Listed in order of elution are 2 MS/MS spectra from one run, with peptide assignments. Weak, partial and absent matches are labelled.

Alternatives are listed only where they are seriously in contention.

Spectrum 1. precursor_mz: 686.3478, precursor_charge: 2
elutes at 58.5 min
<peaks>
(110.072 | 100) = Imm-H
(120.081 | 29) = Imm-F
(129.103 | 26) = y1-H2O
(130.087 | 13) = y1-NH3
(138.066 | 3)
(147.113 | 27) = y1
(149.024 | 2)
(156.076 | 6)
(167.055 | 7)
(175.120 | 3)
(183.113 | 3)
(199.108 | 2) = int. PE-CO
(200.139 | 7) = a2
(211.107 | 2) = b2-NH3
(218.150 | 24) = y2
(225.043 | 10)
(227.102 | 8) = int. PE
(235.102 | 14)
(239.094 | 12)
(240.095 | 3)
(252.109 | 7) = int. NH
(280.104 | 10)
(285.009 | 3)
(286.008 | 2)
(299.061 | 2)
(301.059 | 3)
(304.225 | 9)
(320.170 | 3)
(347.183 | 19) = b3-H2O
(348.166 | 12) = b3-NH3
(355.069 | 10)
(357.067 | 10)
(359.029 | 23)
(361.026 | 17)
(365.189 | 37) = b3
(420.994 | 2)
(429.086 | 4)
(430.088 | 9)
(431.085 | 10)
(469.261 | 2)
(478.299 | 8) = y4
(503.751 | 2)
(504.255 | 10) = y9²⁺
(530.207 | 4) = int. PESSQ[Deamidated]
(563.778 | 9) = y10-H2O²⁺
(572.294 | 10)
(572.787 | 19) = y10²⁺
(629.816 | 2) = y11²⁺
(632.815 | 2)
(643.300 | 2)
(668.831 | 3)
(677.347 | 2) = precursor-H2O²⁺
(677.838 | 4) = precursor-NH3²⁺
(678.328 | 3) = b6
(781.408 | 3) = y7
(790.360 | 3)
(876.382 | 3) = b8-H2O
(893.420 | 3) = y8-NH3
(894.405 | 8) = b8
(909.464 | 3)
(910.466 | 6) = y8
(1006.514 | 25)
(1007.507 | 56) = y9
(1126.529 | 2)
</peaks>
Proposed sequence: LNHPESSQ[Deamidated]LFAK (confidence 95%)
PTMs: deamidation on Q8
Molecular formula: C61H94N16O20
Bond coverage: 9 of 11
Order not fixed by the main ion series: S7-Q8, L9-F10

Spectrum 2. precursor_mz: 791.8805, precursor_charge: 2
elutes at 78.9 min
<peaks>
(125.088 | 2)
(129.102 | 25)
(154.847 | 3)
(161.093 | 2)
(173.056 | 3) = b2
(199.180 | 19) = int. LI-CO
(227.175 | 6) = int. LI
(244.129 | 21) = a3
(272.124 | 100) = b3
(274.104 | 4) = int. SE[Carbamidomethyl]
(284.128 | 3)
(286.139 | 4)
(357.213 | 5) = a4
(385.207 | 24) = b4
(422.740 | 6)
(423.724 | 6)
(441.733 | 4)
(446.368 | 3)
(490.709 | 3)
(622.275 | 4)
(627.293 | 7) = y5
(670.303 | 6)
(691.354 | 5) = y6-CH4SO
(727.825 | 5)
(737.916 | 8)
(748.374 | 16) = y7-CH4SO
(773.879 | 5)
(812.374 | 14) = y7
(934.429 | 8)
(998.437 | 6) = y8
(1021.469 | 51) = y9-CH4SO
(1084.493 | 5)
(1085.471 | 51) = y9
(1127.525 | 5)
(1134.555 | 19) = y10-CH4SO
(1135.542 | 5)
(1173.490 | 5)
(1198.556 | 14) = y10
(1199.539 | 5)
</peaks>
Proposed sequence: DGVLISE[Carbamidomethyl]GQGFM[Oxidation]TR (confidence 75%)

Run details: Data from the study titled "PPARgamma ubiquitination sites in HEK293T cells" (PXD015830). This sample is of Homo sapiens origin. Sample details: strain: HEK293T. Enzymatic digestion was performed using trypsin. The instrument in this experiment was Q Exactive.